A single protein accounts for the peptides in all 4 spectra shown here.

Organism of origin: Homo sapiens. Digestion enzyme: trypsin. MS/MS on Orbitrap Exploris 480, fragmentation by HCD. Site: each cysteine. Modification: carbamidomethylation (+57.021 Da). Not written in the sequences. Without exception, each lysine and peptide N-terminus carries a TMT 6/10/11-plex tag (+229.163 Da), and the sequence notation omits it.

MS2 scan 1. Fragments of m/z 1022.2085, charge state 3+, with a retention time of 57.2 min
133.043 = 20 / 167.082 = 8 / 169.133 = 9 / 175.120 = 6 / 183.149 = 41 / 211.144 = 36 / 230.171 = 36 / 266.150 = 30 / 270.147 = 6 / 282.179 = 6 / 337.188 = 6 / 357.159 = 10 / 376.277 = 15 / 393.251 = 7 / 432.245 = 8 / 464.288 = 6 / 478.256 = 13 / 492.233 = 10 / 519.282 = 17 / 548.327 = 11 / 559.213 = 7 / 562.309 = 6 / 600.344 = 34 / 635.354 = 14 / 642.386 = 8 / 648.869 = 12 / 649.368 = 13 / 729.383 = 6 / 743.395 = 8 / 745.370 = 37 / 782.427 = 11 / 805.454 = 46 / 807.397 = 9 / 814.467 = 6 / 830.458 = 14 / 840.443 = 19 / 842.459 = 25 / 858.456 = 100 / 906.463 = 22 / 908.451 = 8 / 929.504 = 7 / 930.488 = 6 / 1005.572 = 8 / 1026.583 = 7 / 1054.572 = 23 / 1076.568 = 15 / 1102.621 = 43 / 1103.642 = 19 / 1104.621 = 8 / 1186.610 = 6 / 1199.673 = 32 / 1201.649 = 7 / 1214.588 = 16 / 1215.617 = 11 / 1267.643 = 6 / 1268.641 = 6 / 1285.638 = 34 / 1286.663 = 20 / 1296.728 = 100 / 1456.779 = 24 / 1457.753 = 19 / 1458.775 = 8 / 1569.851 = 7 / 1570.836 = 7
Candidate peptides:
1. W(+15.99)SPELPVCAPIICPPPSIPTFATLR: highly likely
Fragment annotation:
b5+	858.456
y12+	1296.728
y7+	805.454
y10+	1102.621
LP-CO internal	183.149
b4+	745.370
tag ion	230.171
LP internal	211.144
y11++	600.344
b9+	1285.638
y11+	1199.673
y13+	1456.779
b7+	1054.572
imm. C(cam)	133.043
b5-H2O+	840.443
b2+	519.282
b8+	1214.588
a5+	830.458
y12++ 13C	649.368
y12++	648.869
PVC internal	357.159
b1+	432.245
y9+	1005.572
y14+	1569.851
a7+	1026.583
API internal	282.179
b9-H2O+ 13C	1268.641
a8+	1186.610
b9-H2O+	1267.643
y1+	175.120

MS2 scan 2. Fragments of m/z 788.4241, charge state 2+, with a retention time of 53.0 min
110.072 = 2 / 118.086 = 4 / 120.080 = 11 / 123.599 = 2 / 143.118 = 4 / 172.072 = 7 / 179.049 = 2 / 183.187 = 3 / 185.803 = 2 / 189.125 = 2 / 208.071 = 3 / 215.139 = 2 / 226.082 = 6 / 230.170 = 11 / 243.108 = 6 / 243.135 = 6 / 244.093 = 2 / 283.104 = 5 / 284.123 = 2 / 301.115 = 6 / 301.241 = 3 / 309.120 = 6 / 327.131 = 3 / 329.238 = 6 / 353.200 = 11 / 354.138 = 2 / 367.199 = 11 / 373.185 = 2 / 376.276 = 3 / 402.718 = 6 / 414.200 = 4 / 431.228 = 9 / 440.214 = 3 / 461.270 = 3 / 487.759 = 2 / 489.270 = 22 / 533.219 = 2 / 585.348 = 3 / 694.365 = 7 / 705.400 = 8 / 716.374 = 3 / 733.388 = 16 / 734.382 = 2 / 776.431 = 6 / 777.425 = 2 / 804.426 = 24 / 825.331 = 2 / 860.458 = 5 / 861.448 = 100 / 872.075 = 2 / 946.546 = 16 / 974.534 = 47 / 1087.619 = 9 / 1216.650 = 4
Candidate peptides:
1. VCPFAGILENGAV: almost certain
Fragment annotation:
b6+	861.448
b7+	974.534
b5+	804.426
b2+	489.270
b4+	733.388
tag ion	230.170
imm. F	120.080
b8+	1087.619
a4+	705.400
NG internal	172.072
ENG internal	301.115
b1+	329.238
a5+	776.431
EN-H2O internal	226.082
LE internal	243.135
NGA internal	243.108
ENG-H2O internal	283.104
y1+	118.086
LENG internal	414.200
b9+	1216.650
a1+	301.241
a2+	461.270
PFAG internal	373.185
LE-CO internal	215.139
y2+	189.125
EN internal	244.093

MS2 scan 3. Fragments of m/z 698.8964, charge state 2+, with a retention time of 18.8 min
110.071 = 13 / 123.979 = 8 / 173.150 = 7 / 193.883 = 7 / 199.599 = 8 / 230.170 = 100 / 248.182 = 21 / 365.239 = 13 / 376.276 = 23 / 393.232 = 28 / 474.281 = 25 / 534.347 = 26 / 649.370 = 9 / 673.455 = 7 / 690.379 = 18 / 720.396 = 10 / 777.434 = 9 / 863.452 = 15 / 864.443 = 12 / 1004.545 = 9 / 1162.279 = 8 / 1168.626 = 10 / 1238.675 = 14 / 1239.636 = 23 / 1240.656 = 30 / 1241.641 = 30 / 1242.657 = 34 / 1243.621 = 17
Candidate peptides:
1. YLNGADSAK: almost certain
Fragment annotation:
tag ion	230.170
b1+	393.232
y3+	534.347
y1+	376.276
parent-NH3++	690.379
b6+	863.452
a1+	365.239
y5+	720.396
y4+	649.370
y6+	777.434
y8+	1004.545

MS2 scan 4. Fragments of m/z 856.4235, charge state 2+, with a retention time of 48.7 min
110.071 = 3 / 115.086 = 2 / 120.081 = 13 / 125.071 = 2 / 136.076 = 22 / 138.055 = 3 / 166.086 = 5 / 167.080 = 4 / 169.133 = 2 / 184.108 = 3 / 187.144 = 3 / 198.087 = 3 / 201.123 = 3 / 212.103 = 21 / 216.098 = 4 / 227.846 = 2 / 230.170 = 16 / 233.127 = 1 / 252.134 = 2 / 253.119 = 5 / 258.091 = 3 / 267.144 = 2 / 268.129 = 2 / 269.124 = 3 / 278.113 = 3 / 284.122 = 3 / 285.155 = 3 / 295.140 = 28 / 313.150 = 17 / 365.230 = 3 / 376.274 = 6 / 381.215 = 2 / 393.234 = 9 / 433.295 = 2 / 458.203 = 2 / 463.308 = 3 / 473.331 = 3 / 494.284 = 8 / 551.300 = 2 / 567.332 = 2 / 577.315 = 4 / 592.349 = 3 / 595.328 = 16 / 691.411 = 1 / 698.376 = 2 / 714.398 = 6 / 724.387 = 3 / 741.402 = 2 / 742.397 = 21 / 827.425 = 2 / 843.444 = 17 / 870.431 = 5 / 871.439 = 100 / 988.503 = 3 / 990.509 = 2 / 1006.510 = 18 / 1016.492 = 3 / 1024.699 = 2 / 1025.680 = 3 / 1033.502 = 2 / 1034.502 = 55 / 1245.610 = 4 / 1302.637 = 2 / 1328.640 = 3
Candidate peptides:
1. YTTFEYPNTISF: almost certain
Fragment annotation:
b5+	871.439
b6+	1034.502
PNT-H2O internal	295.140
imm. Y	136.076
b4+	742.397
PN internal	212.103
a6+	1006.510
PNT internal	313.150
a5+	843.444
b3+	595.328
tag ion	230.170
imm. F	120.081
b1+	393.234
b2+	494.284
a4+	714.398
y2+	253.119
y1+	166.086
NT internal	216.098
b3-H2O+	577.315
b8+	1245.610
b4-H2O+	724.387
IS internal	201.123
PN-CO internal	184.108
NT-H2O internal	198.087
b6-H2O+	1016.492
b9-H2O+	1328.640
a3+	567.332

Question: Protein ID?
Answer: Beta-2-glycoprotein 1 (APOH, P02749).

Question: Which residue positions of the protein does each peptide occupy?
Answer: VCPFAGILENGAV (83-95), YTTFEYPNTISF (97-108), YLNGADSAK (115-123), WSPELPVCAPIICPPPSIPTFATLR (130-154).

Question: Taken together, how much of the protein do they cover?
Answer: The protein has 345 residues and they cover 59 of them (17%).